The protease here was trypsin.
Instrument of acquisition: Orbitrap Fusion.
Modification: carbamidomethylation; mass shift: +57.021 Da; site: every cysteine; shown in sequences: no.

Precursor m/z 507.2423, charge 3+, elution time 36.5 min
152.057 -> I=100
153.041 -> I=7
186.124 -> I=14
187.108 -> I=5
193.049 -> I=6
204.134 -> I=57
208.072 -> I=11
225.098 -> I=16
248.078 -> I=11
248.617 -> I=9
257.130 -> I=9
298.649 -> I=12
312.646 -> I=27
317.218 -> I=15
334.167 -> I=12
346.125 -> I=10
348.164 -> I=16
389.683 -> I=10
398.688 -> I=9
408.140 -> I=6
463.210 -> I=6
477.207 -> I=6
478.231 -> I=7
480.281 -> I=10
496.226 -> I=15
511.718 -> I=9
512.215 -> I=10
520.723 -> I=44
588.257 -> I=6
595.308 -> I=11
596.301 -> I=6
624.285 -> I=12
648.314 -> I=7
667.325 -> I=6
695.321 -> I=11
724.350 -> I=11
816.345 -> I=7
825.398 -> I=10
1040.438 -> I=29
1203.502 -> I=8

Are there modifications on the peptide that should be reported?
The answer is no.

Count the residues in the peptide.
It has 13 residues.

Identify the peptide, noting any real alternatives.
SHRDQATEDYIGK (99%)

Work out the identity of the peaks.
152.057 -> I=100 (unknown)
153.041 -> I=7 (unknown)
186.124 -> I=14 (y(2)-H2O)
187.108 -> I=5 (y(2)-NH3)
193.049 -> I=6 (unknown)
204.134 -> I=57 (y(2))
208.072 -> I=11 (unknown)
225.098 -> I=16 (b(2))
248.078 -> I=11 (unknown)
248.617 -> I=9 (b(4)^2+)
257.130 -> I=9 (unknown)
298.649 -> I=12 (unknown)
312.646 -> I=27 (b(5)^2+)
317.218 -> I=15 (y(3))
334.167 -> I=12 (unknown)
346.125 -> I=10 (internal TED)
348.164 -> I=16 (b(6)^2+)
389.683 -> I=10 (b(7)-H2O^2+)
398.688 -> I=9 (b(7)^2+)
408.140 -> I=6 (internal EDY)
463.210 -> I=6 (b(8)^2+)
477.207 -> I=6 (unknown)
478.231 -> I=7 (y(12)^3+)
480.281 -> I=10 (y(4))
496.226 -> I=15 (b(4))
511.718 -> I=9 (b(9)-H2O^2+)
512.215 -> I=10 (b(9)-NH3^2+)
520.723 -> I=44 (b(9)^2+)
588.257 -> I=6 (unknown)
595.308 -> I=11 (y(5))
596.301 -> I=6 (unknown)
624.285 -> I=12 (b(5))
648.314 -> I=7 (y(11)^2+)
667.325 -> I=6 (a(6))
695.321 -> I=11 (b(6))
724.350 -> I=11 (y(6))
816.345 -> I=7 (unknown)
825.398 -> I=10 (y(7))
1040.438 -> I=29 (b(9))
1203.502 -> I=8 (b(10))